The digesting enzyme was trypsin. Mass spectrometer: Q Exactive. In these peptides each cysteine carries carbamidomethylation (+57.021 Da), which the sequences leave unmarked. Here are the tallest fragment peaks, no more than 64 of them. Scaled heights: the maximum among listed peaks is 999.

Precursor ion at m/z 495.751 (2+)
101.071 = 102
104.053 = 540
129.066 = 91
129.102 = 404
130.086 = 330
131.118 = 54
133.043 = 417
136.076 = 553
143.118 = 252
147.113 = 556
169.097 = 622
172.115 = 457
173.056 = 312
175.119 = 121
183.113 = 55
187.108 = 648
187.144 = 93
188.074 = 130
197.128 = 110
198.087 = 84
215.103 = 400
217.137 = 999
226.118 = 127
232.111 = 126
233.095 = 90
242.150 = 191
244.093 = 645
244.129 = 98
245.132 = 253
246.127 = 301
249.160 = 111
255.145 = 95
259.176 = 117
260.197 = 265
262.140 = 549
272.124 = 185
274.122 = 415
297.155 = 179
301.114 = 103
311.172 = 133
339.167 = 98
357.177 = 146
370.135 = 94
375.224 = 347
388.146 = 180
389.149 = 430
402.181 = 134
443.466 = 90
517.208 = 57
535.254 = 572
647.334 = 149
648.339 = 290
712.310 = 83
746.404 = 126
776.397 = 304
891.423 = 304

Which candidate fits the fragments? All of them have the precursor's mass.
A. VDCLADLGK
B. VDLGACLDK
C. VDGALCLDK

The answer is C. For the b and y ions, the match counts are 4 for A, 7 for B and 9 for C.

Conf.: firm, 99%
What each peak is: 187.108 (a2) | 244.093 (internal-DGA) | 535.254 (y4) | 147.113 (y1) | 262.140 (y2) | 389.149 (internal-CLD) | 133.043 (C(cam) immonium) | 129.102 (y1-H2O) | 215.103 (b2) | 375.224 (y3) | 130.086 (y1-NH3) | 776.397 (y7) | 891.423 (y8) | 648.339 (y5) | 242.150 (internal-GAL) | 272.124 (b3) | 357.177 (internal-DGAL) | 402.181 (internal-GALC) | 244.129 (a3)